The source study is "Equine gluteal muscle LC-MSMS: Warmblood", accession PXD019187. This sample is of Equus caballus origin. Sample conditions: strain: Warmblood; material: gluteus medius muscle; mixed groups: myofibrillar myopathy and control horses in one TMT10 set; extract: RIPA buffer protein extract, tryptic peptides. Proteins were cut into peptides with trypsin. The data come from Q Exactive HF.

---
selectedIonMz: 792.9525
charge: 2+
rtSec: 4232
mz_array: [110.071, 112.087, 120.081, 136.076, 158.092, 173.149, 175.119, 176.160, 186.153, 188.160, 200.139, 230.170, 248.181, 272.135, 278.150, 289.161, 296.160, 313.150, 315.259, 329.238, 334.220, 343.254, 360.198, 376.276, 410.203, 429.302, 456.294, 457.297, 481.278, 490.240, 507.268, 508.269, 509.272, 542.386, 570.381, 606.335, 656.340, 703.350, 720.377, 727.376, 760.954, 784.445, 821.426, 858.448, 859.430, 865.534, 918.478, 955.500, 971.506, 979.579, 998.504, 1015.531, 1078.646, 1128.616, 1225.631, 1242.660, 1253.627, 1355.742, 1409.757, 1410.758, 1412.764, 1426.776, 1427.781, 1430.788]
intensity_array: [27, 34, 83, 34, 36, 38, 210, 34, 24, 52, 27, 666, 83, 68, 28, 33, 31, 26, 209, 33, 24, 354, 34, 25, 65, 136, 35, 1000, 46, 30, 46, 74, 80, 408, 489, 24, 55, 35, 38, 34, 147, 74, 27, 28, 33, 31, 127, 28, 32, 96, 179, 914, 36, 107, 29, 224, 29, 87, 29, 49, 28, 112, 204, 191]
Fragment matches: 175.119 y1, 289.161 y2, 360.198 y3, 507.268 y4, 606.335 y5, 720.377 y6, 821.426 y7, 918.478 y8, 1015.531 y9, 508.269 y9^2, 1128.616 y10, 1242.660 y11, 343.254 b1, 457.297 b2, 570.381 b3, 865.534 b6, 979.579 b7, 1078.646 b8, 158.092 y1-NH3, 272.135 y2-NH3, 490.240 y4-NH3, 703.350 y6-NH3, 998.504 y9-NH3, 1225.631 y11-NH3, 315.259 a1, 429.302 a2, 542.386 a3, 784.445 precursor-NH3^2, 278.150 internal PPT-H2O, 296.160 internal PPT, 313.150 internal PTN, 410.203 internal PPTN, 509.272 internal PPTNV, 656.340 internal PPTNVF, 112.087 Imm-R-NH3, 120.081 Imm-F, 230.170 intact tag
Proposed peptide: (+229.16)-LNIPPTNVFANR
Probability correct: 0.99
Alternatives: none found
Mods: a TMT 6/10/11-plex tag on the N-terminus
Formula: C69[13C]4H118N19[15N]O19
Error: -5.2 ppm
Share of listed intensity explained: 80%
Precursor neutral mass: 1583.890 Da
Order taken from the database: none